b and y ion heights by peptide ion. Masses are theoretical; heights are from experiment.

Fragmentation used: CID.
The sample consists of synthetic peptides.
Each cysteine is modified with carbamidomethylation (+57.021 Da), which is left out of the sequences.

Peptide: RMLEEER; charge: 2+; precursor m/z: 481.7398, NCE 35
<pre>
175.12 | 52 <y1+>
288.15 | 3 <b2+>
304.16 | 54 <y2+>
394.68 | 3 <b6++>
401.23 | 10 <b3+>
403.69 | 8 <y6++>
433.20 | 32 <y3+>
530.28 | 37 <b4+>
562.25 | 3 <y4+>
659.32 | 70 <b5+>
675.33 | 14 <y5+>
788.36 | 100 <b6+>
806.37 | 25 <y6+>
</pre>

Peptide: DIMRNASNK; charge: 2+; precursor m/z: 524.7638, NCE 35
<pre>
229.12 | 4 <b2+>
258.63 | 1 <b4++>
261.16 | 4 <y2+>
348.19 | 8 <y3+>
394.69 | 1 <b7++>
410.71 | 16 <y7++>
419.22 | 7 <y4+>
451.71 | 4 <b8++>
467.25 | 94 <y8++>
516.26 | 100 <b4+>
533.27 | 4 <y5+>
630.30 | 5 <b5+>
689.37 | 10 <y6+>
701.34 | 15 <b6+>
788.37 | 25 <b7+>
820.41 | 10 <y7+>
902.41 | 25 <b8+>
933.49 | 3 <y8+>
</pre>

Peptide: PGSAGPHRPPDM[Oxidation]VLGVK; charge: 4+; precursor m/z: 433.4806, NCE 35
<pre>
147.11 | 8 <y1+>
303.20 | 6 <y3+>
357.18 | 58 <b11+++>
370.17 | 3 <b5+>
380.70 | 31 <b8++>
389.21 | 8 <y7++>
406.19 | 22 <b12+++>
416.29 | 19 <y4+>
422.23 | 6 <y11+++>
439.21 | 6 <b13+++>
454.58 | 8 <y12+++>
467.22 | 6 <b6+>
473.59 | 8 <y13+++>
476.91 | 8 <b14+++>
486.27 | 11 <y9++>
495.91 | 22 <b15+++>
497.27 | 6 <y14+++>
515.36 | 6 <y5+>
526.28 | 25 <y15+++>
528.94 | 3 <b16+++>
535.26 | 6 <b11++>
545.29 | 100 <y16+++>
564.32 | 14 <y10++>
608.78 | 8 <b12++>
632.85 | 14 <y11++>
658.31 | 11 <b13++>
662.39 | 11 <y6+>
681.37 | 3 <y12++>
714.86 | 6 <b14++>
743.37 | 50 <b15++>
745.40 | 8 <y14++>
</pre>

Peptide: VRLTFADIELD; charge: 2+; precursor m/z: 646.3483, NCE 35
<pre>
247.13 | 20 <y2+>
256.18 | 2 <b2+>
369.26 | 2 <b3+>
376.17 | 9 <y3+>
402.22 | 1 <b7++>
458.77 | 10 <b8++>
470.31 | 7 <b4+>
489.26 | 6 <y4+>
523.29 | 46 <b9++>
579.83 | 100 <b10++>
596.81 | 3 <y10++>
604.28 | 8 <y5+>
617.38 | 9 <b5+>
675.32 | 4 <y6+>
688.41 | 15 <b6+>
803.44 | 17 <b7+>
822.39 | 5 <y7+>
916.53 | 47 <b8+>
923.44 | 2 <y8+>
1036.52 | 3 <y9+>
1045.57 | 96 <b9+>
1158.65 | 2 <b10+>
</pre>

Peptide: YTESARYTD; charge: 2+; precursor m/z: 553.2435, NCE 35
<pre>
235.09 | 10 <y2+>
265.12 | 41 <b2+>
354.67 | 2 <b6++>
394.16 | 7 <b3+>
398.16 | 8 <y3+>
421.19 | 6 <y7++>
436.20 | 4 <b7++>
471.71 | 5 <y8++>
481.19 | 9 <b4+>
486.72 | 56 <b8++>
625.29 | 19 <y5+>
708.33 | 14 <b6+>
712.33 | 48 <y6+>
841.37 | 100 <y7+>
871.39 | 15 <b7+>
942.42 | 10 <y8+>
972.44 | 7 <b8+>
</pre>

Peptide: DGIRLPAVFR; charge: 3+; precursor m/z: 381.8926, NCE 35
<pre>
161.60 | 1 <y2++>
173.06 | 12 <b2+>
175.12 | 4 <y1+>
211.13 | 24 <y3++>
221.62 | 2 <b4++>
246.65 | 16 <y4++>
278.17 | 12 <b5++>
286.14 | 15 <b3+>
295.18 | 68 <y5++>
322.19 | 73 <y2+>
326.69 | 25 <b6++>
351.72 | 4 <y6++>
362.21 | 54 <b7++>
411.75 | 24 <b8++>
421.26 | 89 <y3+>
429.77 | 100 <y7++>
442.24 | 7 <b4+>
486.31 | 98 <y8++>
492.29 | 39 <y4+>
514.82 | 14 <y9++>
555.32 | 35 <b5+>
589.35 | 20 <y5+>
723.41 | 10 <b7+>
</pre>

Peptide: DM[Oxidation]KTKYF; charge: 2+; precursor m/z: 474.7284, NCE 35
<pre>
166.09 | 9 <y1+>
263.07 | 7 <b2+>
329.15 | 15 <y2+>
343.70 | 2 <y5++>
391.16 | 6 <b3+>
392.19 | 20 <b6++>
417.21 | 100 <y6++>
457.24 | 12 <y3+>
492.21 | 4 <b4+>
558.29 | 9 <y4+>
620.31 | 8 <b5+>
686.39 | 17 <y5+>
783.37 | 9 <b6+>
</pre>

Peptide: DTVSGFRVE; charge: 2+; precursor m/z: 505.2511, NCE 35
<pre>
148.06 | 2 <y1+>
217.08 | 11 <b2+>
247.13 | 9 <y2+>
316.15 | 12 <b3+>
347.68 | 2 <y6++>
382.19 | 1 <b7++>
397.21 | 29 <y7++>
403.18 | 37 <b4+>
431.72 | 3 <b8++>
447.74 | 2 <y8++>
460.20 | 4 <b5+>
550.30 | 18 <y4+>
607.27 | 49 <b6+>
694.35 | 100 <y6+>
763.37 | 12 <b7+>
793.42 | 24 <y7+>
862.44 | 10 <b8+>
</pre>

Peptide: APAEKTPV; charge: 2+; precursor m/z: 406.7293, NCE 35
<pre>
118.09 | 2 <y1+>
169.10 | 10 <b2+>
215.14 | 11 <y2+>
240.13 | 3 <b3+>
299.66 | 22 <b6++>
316.19 | 2 <y3+>
322.68 | 7 <y6++>
369.18 | 3 <b4+>
371.21 | 100 <y7++>
444.28 | 4 <y4+>
497.27 | 4 <b5+>
573.32 | 7 <y5+>
598.32 | 8 <b6+>
644.36 | 31 <y6+>
695.37 | 2 <b7+>
741.41 | 2 <y7+>
</pre>

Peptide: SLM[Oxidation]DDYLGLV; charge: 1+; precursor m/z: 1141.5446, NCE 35
<pre>
463.19 | 2 <b4+>
564.34 | 2 <y5+>
578.21 | 4 <b5+>
741.28 | 9 <b6+>
854.36 | 26 <b7+>
911.38 | 20 <b8+>
941.43 | 2 <y8+>
1024.47 | 100 <b9+>
</pre>

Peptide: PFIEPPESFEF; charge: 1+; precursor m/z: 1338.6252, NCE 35
<pre>
584.31 | 1 <b5+>
755.32 | 3 <y6+>
810.40 | 5 <b7+>
852.38 | 100 <y7+>
897.44 | 7 <b8+>
981.42 | 3 <y8+>
1044.50 | 9 <b9+>
1173.55 | 15 <b10+>
</pre>